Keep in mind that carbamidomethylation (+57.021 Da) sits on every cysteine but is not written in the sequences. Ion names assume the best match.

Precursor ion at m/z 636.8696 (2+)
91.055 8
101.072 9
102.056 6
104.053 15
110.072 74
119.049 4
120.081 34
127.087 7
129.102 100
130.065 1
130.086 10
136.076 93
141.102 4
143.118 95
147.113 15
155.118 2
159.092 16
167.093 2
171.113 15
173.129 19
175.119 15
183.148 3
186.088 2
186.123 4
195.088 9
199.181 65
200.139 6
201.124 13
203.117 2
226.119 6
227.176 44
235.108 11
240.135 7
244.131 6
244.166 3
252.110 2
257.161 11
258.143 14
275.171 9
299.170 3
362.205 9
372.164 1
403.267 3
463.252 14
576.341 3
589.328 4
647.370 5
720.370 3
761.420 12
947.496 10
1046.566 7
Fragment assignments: 147.113 y1 +K; 275.171 y2 +Q; 362.205 y3 +S; 463.252 y4 +T; 576.341 y5 +L; 647.370 y6 +A; 761.420 y7 +N; 947.496 y8 +W; 1046.566 y9 +V; 227.176 b2 +LI; 129.102 y1-H2O; 130.086 y1-NH3; 257.161 y2-H2O; 258.143 y2-NH3; 199.181 a2; 299.170 int. NAL; 101.072 Imm-Q; 159.092 Imm-W
Potential peptides:
1. LIVWNALTSQK (0.99)
Mods: none; Chemical formula: C59H97N15O16; Monoisotopic mass: 1271.7238 Da; Error: +0.7 ppm; Neutral mass: 1271.725 Da; Order not fixed by the main ion series: none

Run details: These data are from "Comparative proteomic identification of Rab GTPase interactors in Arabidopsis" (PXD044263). Sample: Arabidopsis thaliana. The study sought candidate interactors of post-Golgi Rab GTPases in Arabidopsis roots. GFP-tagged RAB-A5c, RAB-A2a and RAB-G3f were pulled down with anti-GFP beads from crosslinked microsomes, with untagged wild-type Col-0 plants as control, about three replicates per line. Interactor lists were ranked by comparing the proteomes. Sample details: strain: Col-0; material: roots; treatment: naphthyl acetic acid; dose: 5 µM; time: 3 days after treatment (17 days growth); medium: 0.3x Murashige and Skoog, 1% sucrose, liquid; extract: anti-GFP co-immunoprecipitation of crosslinked microsomes. Proteins were proteolysed with trypsin. Instrument | Q Exactive.